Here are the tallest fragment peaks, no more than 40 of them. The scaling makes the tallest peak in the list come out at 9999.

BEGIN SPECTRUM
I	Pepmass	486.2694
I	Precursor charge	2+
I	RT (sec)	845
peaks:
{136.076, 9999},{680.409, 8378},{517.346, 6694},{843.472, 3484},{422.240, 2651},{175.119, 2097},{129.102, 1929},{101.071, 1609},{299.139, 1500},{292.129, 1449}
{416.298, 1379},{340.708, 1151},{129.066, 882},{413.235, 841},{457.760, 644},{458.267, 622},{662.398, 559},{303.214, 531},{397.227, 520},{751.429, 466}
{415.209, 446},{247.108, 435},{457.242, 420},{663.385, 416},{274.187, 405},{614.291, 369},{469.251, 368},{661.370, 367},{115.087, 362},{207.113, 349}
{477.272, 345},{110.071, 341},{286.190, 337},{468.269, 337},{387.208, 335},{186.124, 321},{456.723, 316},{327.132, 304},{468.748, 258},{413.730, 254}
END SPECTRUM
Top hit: GAYYTLKR (prob. 0.99)
Mods: none; Explained intensity: 83%; Backbone bonds with an ion: 7 of 7; From protein: Glycosyl transferase family 2 (Amuc_0945, B2UQP2); Location: 347-354; Organism: Akkermansia muciniphila; Order not shown by the fragments: none
Interpreted peaks: y1 +R 175.119 | y2 +K 303.214 | y3 +L 416.298 | y4 +T 517.346 | y5 +Y 680.409 | y5^2 340.708 | y6 +Y 843.472 | y6^2 422.240 | y7^2 +A 457.760 | b2 +GA 129.066 | b3 +Y 292.129 | y2-NH3 286.190 | y5-H2O 662.398 | y5-NH3 663.385 | y6-H2O^2 413.235 | y6-NH3^2 413.730 | a2 101.071 | int(YY-CO) 299.139 | int(YY) 327.132 | Y immonium 136.076

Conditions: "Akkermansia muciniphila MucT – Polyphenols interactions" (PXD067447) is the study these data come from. The specimen is from Akkermansia muciniphila ATCC BAA-835. Sample details: strain: MucT (ATCC BAA-835); material: cells; medium: basal medium; treatment: vehicle control; time: 21 h. The sample was digested using trypsin. Fragmentation: HCD; instrument: Orbitrap Exploris 480.